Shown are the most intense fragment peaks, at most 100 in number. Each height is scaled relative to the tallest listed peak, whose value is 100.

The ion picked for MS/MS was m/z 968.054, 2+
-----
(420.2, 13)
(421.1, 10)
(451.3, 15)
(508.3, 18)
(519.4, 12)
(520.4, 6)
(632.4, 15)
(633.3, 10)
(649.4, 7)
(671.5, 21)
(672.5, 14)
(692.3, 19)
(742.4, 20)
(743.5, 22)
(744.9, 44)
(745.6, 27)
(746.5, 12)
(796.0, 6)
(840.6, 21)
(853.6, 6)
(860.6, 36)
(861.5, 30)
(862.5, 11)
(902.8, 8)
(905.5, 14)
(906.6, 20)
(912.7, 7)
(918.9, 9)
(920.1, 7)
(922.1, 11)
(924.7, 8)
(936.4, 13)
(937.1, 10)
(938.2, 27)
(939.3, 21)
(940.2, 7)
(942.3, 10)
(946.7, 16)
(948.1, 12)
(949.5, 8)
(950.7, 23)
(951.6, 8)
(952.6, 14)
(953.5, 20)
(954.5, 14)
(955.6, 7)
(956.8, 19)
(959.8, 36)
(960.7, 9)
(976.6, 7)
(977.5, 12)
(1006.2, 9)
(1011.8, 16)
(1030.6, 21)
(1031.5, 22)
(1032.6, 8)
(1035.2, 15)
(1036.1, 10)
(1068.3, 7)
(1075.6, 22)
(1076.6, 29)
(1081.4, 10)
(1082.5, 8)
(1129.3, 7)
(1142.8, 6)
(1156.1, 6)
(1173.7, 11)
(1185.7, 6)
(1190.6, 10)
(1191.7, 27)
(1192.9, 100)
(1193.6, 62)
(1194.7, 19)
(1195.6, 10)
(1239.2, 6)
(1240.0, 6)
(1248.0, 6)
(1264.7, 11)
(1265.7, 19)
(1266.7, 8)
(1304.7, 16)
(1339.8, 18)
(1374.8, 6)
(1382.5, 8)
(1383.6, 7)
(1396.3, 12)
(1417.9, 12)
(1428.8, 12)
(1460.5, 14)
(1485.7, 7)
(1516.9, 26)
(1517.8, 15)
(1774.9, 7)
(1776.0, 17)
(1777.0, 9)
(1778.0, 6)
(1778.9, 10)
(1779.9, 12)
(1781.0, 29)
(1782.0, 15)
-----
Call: [TMTpro]-DVLLDVAYAYGK[TMTpro] [very high]
Modified residues: a TMTpro tag on the N-terminus and a TMTpro tag on K12 | Theoretical neutral mass: 1934.1010 Da | Bond coverage: 11 of 11 | Precursor neutral mass: 1934.093 Da | Order taken from the database: none
Fragment assignments: 451.3 (y1), 508.3 (y2), 671.5 (y3), 742.4 (y4), 905.5 (y5), 976.6 (y6), 1075.6 (y7), 1190.6 (y8), 420.2 (b1), 519.4 (b2), 632.4 (b3), 745.6 (b4), 860.6 (b5), 1030.6 (b7), 1193.6 (b8), 1264.7 (b9), 1173.7 (y8-17), 746.5 (b4+i), 1194.7 (b8+i)

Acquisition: Sample origin: Homo sapiens. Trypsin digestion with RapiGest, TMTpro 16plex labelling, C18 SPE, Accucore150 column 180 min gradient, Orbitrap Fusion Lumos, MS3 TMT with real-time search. Recorded for this sample: strain: HEK293T; material: cultured cells; extract: AHA-labelled newly synthesized proteins, streptavidin enrichment. The peptides result from digestion with trypsin. Instrument: Orbitrap Fusion Lumos, CID. Fragment tolerance: 0.5 m/z.